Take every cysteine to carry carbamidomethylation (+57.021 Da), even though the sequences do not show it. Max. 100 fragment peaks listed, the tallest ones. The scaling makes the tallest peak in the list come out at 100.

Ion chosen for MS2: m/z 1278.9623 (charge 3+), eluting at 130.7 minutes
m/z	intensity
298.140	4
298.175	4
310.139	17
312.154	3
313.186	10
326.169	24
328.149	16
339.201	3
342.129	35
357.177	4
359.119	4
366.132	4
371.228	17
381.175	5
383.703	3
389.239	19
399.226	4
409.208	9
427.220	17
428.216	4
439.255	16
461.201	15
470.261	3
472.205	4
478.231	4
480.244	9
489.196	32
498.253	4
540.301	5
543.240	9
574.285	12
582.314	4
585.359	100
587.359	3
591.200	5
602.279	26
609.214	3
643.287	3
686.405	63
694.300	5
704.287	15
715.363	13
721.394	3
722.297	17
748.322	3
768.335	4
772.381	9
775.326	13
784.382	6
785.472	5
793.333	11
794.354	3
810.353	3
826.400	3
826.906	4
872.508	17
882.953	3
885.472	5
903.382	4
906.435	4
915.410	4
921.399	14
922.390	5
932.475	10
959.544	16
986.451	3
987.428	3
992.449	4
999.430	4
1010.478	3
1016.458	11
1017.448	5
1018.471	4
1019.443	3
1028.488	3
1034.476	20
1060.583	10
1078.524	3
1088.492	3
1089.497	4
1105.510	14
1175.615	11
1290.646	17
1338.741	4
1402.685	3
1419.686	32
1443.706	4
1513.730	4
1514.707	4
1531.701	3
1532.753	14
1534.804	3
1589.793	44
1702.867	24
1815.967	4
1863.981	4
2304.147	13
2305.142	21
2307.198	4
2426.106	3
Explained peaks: {"y3": 389.239, "y5": 585.359, "y6": 686.405, "y7": 785.472, "y8": 872.508, "y9": 959.544, "y10": 1060.583, "y11": 1175.615, "y12": 1290.646, "y13": 1419.686, "y14": 1532.753, "y15": 1589.793, "y16": 1702.867, "y17": 1815.967, "y21": 2304.147, "b3": 366.132, "b5": 609.214, "b6": 722.297, "b7": 793.333, "b8": 921.399, "b9": 1034.476, "b10": 1105.510, "b14": 1531.701, "y3-H2O": 371.228, "b5-H2O": 591.200, "b6-H2O": 704.287, "b7-H2O": 775.326, "b8-H2O": 903.382, "b9-H2O": 1016.458, "b9-NH3": 1017.448, "b10-NH3": 1088.492, "b14-H2O": 1513.730, "b14-NH3": 1514.707, "a6": 694.300, "int. APE": 298.140, "int. TVP": 298.175, "int. PET-H2O": 310.139, "int. QLA": 313.186, "int. VPE": 326.169, "int. PET": 328.149, "int. PED": 342.129, "int. DQL": 357.177, "int. DDQ": 359.119, "int. PETV": 427.220, "int. DQLA": 428.216, "int. PVEL": 439.255, "int. DDQL": 472.205, "int. PEDF": 489.196, "int. PEDFI": 602.279, "int. PEDFIL": 715.363, "b10-NH3 iso1": 1089.497, "y21 iso1": 2305.142}
Proposed sequence: SYDDQLAQIAPETVPEDFILGIEDDTSSVTPVELK, probability 99%
Mods: none
Calculated monoisotopic mass: 3833.8622 Da
Precursor error: +0.7 ppm
Backbone bonds with an ion: 22 of 34
From protein: Mitochondrial assembly of ribosomal large subunit protein 1 (MALSU1, Q96EH3)
Residues: 198-232
Taxon: Homo sapiens
Measured neutral mass: 3833.865 Da
Order not shown by the fragments: S1-D3, D4-Q5, P11-V14, P15-F18, P31-V32, E33-K35

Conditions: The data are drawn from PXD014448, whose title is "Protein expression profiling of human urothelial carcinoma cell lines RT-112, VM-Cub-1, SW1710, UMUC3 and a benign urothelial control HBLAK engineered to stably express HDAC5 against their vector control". Organism of origin: Homo sapiens. Conditions of this sample: strain: UM-UC-3; material: cultured cells; genotype: HDAC5 overexpression (lentiviral); health: urothelial carcinoma; medium: DMEM GlutaMAX with 10% fetal calf serum. Cleavage enzyme: trypsin. Spectra were recorded on Q Exactive using HCD fragmentation.